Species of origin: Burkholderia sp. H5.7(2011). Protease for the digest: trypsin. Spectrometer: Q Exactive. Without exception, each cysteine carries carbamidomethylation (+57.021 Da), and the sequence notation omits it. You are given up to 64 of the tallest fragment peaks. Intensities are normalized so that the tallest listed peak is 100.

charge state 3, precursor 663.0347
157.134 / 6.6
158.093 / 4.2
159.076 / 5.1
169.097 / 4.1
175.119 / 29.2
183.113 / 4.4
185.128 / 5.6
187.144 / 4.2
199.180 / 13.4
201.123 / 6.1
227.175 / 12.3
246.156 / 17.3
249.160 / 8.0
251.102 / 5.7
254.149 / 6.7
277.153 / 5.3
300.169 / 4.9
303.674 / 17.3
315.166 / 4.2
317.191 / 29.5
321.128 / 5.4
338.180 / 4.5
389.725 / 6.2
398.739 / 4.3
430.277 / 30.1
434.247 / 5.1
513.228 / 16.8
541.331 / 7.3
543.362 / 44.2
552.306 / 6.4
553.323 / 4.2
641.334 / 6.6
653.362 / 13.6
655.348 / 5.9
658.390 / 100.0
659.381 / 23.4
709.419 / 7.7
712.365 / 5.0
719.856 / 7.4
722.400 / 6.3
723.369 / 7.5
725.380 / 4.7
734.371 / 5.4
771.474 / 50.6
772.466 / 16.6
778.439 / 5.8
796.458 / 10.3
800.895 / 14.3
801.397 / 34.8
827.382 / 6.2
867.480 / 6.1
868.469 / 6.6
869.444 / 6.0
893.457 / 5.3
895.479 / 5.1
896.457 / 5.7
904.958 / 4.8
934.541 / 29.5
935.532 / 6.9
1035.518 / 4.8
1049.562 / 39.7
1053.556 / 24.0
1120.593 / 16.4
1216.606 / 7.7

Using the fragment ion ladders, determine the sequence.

Given a precursor m/z of 663.0347 and a charge of 3+, the neutral mass equals 1986.082 Da.

In the y series, reading runs from the C-terminus and begins at water plus a proton (19.018):
y1 175.119: +156.101 = R
y2 246.156: +71.037 = A
y3 317.191: +71.035 = A
y4 430.277: +113.086 = L/I
y5 543.362: +113.085 = L/I
y6 658.390: +115.028 = D
y7 771.474: +113.084 = L/I
y8 934.541: +163.067 = Y
y9 1049.562: +115.021 = D
y10 1120.593: +71.031 = A
Subtracting the last y ion from MH+: 866.50 = unidentified residues

Reading the b ions from the N-terminus, with a proton (1.007) as the start:
b2 227.175: +226.168 = maybe L/I + L/I
b(n) 541.331: +314.156 = maybe K + W, or Q + W; order not shown
b(n) 709.419: +168.088 = maybe A + P; order not shown
b(n) 796.458: +87.039 = S
b(n) 867.480: +71.022 = A
b(n) 1053.556: +186.076 = maybe W, or A + D, or E + G; order not shown
b(n) 1216.606: +163.050 = Y

Together the steps give <gap 226.168><gap 314.156><gap 168.088>SAADYLDLLAAR, with each open stretch written as its mass. Leu and Ile weigh the same, so both are written L.

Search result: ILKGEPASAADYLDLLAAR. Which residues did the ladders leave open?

- IL: calculated 226.168, observed 226.168
- KGE: calculated 314.159, observed 314.156
- PA: calculated 168.090, observed 168.088
Peptide mass: 1986.079 Da (calculated).

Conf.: secure
Labelled peaks:
y1 +R	175.119
y2 +A	246.156
y3 +A	317.191
y4 +L	430.277
y5 +L	543.362
y6 +D	658.390
y7 +L	771.474
y8 +Y	934.541
y9 +D	1049.562
y10 +A	1120.593
b2 +IL	227.175
b5 +KGE	541.331
b7 +PA	709.419
b8 +S	796.458
b8^2	398.739
b9 +A	867.480
b9^2	434.247
b11 +AD	1053.556
b12 +Y	1216.606
y1-NH3	158.093
y3-NH3	300.169
b8-H2O	778.439
b8-H2O^2	389.725
a2	199.180
internal LA-CO	157.134
internal AS	159.076
internal PA	169.097
internal LA	185.128
internal YL-CO	249.160
internal YL	277.153
internal KGE	315.166
internal PASAAD	513.228